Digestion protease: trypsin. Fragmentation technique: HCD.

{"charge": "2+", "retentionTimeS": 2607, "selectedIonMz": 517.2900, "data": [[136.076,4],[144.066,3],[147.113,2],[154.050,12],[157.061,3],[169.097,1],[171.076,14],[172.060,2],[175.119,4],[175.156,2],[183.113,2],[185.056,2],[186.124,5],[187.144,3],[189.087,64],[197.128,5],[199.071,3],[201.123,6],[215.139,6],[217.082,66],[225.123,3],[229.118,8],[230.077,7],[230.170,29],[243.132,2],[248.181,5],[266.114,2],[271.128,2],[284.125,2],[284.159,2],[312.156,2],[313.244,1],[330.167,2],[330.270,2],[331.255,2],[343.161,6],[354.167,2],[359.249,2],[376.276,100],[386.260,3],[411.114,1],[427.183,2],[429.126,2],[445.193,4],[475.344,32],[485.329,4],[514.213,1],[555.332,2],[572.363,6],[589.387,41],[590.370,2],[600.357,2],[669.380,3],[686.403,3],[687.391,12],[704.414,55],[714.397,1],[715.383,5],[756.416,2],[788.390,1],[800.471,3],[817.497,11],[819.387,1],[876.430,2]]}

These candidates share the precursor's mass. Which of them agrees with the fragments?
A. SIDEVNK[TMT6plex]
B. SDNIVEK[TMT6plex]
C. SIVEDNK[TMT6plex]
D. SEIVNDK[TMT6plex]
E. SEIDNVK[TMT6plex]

Answer E: SEIDNVK[TMT6plex].

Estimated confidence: near certain
Ion assignments: 376.276 is y1, 475.344 is y2, 589.387 is y3, 704.414 is y4, 817.497 is y5, 217.082 is b2, 330.167 is b3, 445.193 is b4, 359.249 is y1-NH3, 572.363 is y3-NH3, 686.403 is y4-H2O, 687.391 is y4-NH3, 800.471 is y5-NH3, 199.071 is b2-H2O, 312.156 is b3-H2O, 427.183 is b4-H2O, 189.087 is a2, 201.123 is int ID-CO, 215.139 is int EI-CO, 225.123 is int EI-H2O, 229.118 is int ID, 230.077 is int DN, 243.132 is int EI, 343.161 is int IDN, 230.170 is whole tag